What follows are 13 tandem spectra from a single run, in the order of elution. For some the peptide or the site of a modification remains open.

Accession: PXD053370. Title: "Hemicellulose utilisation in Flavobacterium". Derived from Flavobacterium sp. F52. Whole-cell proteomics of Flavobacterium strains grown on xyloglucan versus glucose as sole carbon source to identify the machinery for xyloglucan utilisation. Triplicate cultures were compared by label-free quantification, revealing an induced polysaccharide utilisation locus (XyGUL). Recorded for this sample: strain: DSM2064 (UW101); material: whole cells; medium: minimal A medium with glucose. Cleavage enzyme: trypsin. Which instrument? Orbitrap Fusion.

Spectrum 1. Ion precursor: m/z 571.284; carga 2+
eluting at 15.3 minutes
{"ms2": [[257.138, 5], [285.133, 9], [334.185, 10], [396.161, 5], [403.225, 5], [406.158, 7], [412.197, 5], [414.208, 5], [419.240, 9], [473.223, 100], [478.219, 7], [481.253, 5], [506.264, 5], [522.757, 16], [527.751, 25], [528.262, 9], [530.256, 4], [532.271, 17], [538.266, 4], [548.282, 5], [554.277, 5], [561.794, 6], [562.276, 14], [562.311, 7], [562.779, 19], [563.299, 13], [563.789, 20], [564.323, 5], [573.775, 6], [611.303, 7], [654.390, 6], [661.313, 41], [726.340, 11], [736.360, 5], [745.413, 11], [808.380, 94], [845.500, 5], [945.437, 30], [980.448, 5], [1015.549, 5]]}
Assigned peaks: 403.225 -> y3 | 532.271 -> y4 | 661.313 -> y5 | 808.380 -> y6 | 945.437 -> y7 | 473.223 -> y7^2+ | 522.757 -> y8^2+ | 334.185 -> b3 | 481.253 -> b4 | 562.276 -> prec-H2O^2+ | 257.138 -> int HF-CO | 285.133 -> int HF | 406.158 -> int FEE | 562.779 -> prec-H2O^2+ M+1
Peptide candidates:
1. PVHFEEIDR, fairly high, 90%
PTMs: none | Calculated monoisotopic mass: 1140.5564 Da | Explained intensity: 65%

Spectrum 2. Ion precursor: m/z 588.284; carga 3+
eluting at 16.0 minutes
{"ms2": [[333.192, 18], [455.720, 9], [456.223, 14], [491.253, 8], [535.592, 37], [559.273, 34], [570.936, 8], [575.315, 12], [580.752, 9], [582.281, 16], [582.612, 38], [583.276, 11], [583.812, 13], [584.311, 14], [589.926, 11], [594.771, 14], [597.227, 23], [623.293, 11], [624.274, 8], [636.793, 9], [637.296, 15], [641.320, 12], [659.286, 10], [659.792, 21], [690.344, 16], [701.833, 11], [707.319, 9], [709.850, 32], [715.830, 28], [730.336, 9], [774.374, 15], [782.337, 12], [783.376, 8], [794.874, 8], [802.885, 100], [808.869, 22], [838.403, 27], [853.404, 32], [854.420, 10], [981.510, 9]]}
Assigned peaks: -
Peptide candidates: not identified

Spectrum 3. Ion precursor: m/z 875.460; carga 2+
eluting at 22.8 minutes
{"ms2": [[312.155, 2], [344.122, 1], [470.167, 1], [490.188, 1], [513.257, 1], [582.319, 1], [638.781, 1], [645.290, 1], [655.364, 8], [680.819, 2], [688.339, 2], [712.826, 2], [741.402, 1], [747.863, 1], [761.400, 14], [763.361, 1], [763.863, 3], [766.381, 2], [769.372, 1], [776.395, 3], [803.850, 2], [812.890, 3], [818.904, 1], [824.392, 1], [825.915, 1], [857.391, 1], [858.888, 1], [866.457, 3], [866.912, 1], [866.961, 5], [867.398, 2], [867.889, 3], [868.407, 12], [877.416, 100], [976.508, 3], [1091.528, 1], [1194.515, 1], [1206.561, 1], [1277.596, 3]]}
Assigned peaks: -
Peptide candidates: no confident match

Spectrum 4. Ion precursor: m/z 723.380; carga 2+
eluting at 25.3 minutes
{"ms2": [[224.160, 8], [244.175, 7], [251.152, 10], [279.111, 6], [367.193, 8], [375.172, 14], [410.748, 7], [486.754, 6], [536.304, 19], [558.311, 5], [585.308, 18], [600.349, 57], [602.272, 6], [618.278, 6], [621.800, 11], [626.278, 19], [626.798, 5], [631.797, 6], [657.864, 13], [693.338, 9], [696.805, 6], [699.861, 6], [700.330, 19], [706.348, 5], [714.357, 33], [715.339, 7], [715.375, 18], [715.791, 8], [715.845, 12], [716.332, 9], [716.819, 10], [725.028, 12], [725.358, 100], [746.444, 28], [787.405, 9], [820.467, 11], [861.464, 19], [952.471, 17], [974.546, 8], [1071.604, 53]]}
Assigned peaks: -
Peptide candidates: unidentified

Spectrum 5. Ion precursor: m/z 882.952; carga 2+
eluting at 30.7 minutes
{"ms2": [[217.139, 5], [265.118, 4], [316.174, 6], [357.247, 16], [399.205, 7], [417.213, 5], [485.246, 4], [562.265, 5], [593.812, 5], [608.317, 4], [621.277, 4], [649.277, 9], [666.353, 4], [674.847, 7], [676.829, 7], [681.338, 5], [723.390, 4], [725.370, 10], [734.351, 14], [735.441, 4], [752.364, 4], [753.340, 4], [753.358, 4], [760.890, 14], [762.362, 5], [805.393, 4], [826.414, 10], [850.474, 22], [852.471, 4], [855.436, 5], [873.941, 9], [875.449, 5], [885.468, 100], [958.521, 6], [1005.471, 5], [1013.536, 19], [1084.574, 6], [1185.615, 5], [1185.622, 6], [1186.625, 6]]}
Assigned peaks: -
Peptide candidates: no reliable match

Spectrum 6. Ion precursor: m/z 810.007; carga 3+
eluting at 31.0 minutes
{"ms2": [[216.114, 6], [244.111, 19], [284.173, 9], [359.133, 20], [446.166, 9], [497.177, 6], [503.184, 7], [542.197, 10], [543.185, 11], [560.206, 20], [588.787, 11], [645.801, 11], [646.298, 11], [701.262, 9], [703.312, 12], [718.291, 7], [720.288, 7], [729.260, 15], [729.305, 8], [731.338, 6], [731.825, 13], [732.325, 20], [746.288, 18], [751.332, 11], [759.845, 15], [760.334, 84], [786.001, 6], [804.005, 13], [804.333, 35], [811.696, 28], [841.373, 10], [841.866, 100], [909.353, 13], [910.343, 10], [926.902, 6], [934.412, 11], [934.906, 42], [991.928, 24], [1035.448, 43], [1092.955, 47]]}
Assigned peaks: -
Peptide candidates: unassigned
Part of the spectrum fits: GWDSNWYGGNDYGDKLAEDHK (3+), giving 284.173 -> y2 | 359.133 -> b3 | 446.166 -> b4 | 560.206 -> b5 | 746.288 -> b6 | 909.353 -> b7

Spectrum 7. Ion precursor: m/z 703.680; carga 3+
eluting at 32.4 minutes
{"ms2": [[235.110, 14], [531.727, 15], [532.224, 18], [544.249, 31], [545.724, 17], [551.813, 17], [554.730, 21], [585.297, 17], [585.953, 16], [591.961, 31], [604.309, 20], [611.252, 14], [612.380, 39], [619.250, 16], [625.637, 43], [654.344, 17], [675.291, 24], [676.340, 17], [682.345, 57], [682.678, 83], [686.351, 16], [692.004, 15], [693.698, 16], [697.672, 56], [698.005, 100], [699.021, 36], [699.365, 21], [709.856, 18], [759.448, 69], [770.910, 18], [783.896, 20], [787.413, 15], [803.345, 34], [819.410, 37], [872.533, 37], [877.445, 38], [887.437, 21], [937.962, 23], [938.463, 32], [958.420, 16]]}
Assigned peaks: -
Peptide candidates: unknown

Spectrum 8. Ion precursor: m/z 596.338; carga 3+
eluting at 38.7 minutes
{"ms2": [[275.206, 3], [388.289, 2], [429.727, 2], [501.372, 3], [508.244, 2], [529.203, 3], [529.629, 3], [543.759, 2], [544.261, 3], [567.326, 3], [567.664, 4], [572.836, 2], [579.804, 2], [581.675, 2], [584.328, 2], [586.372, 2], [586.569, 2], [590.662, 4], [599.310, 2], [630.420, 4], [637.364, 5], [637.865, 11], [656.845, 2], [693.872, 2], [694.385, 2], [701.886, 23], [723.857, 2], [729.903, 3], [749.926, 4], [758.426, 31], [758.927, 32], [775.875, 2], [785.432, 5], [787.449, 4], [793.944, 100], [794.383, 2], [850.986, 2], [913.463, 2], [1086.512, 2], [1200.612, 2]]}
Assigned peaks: -
Peptide candidates: unidentified

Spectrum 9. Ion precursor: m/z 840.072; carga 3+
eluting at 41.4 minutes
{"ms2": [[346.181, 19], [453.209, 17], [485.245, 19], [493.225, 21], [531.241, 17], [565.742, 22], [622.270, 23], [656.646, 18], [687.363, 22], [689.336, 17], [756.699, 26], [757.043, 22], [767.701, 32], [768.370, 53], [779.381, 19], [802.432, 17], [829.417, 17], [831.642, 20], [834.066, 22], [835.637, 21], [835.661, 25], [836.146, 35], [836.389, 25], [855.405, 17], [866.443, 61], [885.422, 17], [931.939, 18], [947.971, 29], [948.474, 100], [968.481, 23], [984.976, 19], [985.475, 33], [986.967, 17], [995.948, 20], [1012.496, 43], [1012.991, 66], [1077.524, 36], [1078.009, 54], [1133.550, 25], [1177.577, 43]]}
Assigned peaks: -
Peptide candidates: unidentified

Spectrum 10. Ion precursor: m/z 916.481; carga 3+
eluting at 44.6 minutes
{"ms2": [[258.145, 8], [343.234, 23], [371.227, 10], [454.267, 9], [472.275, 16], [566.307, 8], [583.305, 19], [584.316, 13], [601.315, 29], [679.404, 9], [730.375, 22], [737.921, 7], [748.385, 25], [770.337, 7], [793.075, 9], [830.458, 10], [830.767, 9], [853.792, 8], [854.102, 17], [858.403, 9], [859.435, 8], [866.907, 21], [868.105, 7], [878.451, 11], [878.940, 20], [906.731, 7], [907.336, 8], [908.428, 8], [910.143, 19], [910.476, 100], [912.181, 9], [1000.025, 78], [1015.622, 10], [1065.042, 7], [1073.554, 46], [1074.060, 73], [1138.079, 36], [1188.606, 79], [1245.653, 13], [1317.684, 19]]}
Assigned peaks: -
Peptide candidates: no confident match
Part of the spectrum fits: LGSITEFPENWDKNTVTNLLDLVK (3+), giving 258.145 -> b3 | 371.227 -> b4 | 472.275 -> b5 | 601.315 -> b6 | 748.385 -> b7

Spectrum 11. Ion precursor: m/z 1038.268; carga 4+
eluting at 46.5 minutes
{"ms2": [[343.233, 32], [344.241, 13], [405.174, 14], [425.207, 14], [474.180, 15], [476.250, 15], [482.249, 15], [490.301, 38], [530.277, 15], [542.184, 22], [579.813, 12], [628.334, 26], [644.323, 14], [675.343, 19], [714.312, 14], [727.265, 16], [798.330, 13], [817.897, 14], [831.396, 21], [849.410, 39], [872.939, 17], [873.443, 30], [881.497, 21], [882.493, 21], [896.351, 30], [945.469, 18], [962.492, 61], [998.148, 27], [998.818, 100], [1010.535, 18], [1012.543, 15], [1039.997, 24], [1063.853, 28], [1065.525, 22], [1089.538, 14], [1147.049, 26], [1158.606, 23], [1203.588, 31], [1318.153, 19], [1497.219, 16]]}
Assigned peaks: -
Peptide candidates: unknown
Part of the spectrum fits: YVGGVSANTLPVPMMNIINGGSHSDAPIAFQEFMIFPVK (4+), giving 343.233 -> y3 | 476.250 -> b5 | 490.301 -> y4 | 849.410 -> b9 | 881.497 -> y7 | 962.492 -> b10 | 1010.535 -> y8

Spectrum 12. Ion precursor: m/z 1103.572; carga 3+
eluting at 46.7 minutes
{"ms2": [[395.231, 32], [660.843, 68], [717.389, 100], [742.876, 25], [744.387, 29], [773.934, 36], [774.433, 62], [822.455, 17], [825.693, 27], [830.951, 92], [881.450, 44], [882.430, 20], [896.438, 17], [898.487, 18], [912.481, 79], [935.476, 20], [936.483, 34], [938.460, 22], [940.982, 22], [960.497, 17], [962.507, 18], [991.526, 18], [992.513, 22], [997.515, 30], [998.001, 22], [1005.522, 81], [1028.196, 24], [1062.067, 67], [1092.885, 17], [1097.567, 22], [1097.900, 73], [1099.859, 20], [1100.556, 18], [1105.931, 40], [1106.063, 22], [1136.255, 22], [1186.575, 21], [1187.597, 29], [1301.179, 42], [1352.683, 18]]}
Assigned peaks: -
Peptide candidates: unknown

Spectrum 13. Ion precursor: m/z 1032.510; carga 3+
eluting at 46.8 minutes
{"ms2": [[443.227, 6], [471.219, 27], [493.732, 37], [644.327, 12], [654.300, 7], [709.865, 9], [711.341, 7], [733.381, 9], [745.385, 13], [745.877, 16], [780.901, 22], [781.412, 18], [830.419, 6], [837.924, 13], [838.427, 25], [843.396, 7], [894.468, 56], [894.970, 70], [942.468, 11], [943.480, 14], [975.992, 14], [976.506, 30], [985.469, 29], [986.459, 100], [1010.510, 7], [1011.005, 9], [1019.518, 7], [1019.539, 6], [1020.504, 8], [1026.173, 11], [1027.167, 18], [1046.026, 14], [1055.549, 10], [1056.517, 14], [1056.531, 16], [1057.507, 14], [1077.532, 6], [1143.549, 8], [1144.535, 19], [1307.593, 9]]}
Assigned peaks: -
Peptide candidates: no confident match
Part of the spectrum fits: GIDGQPQFVISYIAANLYSAPTTSNYFR (3+), giving 471.219 -> b5 | 843.396 -> b8 | 942.468 -> b9 | 985.469 -> y8 | 1055.549 -> b10 | 1056.517 -> y9 | 1143.549 -> y10